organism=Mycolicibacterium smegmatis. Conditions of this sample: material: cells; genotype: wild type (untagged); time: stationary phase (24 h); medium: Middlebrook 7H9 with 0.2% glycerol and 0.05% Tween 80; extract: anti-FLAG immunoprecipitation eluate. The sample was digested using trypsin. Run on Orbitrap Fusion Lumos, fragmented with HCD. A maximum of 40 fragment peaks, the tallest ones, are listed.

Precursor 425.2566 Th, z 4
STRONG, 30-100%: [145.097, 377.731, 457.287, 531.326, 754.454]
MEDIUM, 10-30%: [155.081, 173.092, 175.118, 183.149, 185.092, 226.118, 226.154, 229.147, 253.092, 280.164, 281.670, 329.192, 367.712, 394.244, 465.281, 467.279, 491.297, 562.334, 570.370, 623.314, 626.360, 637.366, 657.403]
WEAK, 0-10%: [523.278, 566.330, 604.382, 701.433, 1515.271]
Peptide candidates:
* ATAPKPAPPLPSLPGRK - 0.99
Mods: none
Molecular formula: C78H132N22O20
Precursor error: -0.9 ppm
Intensity explained: 73%
Bonds covered: 8 of 16
Protein: Signal peptide peptidase SppA, 67K type (sppA, A0QSH0)
Protein positions: 282-298
Observed mass: 1696.997 Da
Order taken from the database: A1-T2, A3-P6, P9-L10, P14-K17
Peak assignments:
- a2, 145.097
- b2-H2O, 155.081
- b2, 173.092
- int. PS, 185.092
- b3-H2O, 226.118
- int. PK, 226.154
- y4++, 229.147
- b8++, 367.712
- y7++, 377.731
- int. APKP, 394.244
- y4, 457.287
- int. PKPAP, 491.297
- y10++, 531.326
- b6, 566.330
- y5, 570.370
- b7, 637.366
- y6, 657.403
- y7, 754.454